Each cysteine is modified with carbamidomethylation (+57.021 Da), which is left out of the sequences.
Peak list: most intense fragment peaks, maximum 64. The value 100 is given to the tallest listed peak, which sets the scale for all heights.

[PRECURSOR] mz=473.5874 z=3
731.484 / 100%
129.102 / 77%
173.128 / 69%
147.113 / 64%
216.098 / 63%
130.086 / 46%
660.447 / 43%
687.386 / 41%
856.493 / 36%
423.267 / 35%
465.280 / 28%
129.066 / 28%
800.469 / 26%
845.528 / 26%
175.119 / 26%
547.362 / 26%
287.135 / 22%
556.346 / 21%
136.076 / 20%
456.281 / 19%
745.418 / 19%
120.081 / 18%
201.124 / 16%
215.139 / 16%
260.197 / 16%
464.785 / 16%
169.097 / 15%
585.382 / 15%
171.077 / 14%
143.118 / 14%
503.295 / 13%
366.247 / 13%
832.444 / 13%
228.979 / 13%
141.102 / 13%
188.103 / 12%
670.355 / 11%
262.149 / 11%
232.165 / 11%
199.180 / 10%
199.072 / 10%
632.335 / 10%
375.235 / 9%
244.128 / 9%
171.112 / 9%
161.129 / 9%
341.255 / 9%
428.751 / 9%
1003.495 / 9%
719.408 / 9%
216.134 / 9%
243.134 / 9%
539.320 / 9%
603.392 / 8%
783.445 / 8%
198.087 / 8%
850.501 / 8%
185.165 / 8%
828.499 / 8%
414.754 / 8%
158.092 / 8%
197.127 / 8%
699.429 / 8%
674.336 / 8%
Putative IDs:
  SLSKEELEQLSR (confident)
Modified residues: none | Formula: C59H103N17O23 | Intensity explained: 15% | Bond coverage: 8 of 11 | Measured neutral mass: 1417.740 Da
Peak identities: 173.128 = a2, 175.119 = y1, 745.418 = y6, 201.124 = b2, 503.295 = y4, 262.149 = y2, 632.335 = y5, 375.235 = y3, 1003.495 = y8, 158.092 = y1-NH3, 674.336 = b6

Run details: Conditions of this sample: organism: Metallosphaera javensis; material: whole cells; treatment: none (host monoculture). Proteolysis was carried out with trypsin. Note that the data were acquired on Orbitrap Exploris 480 with HCD fragmentation.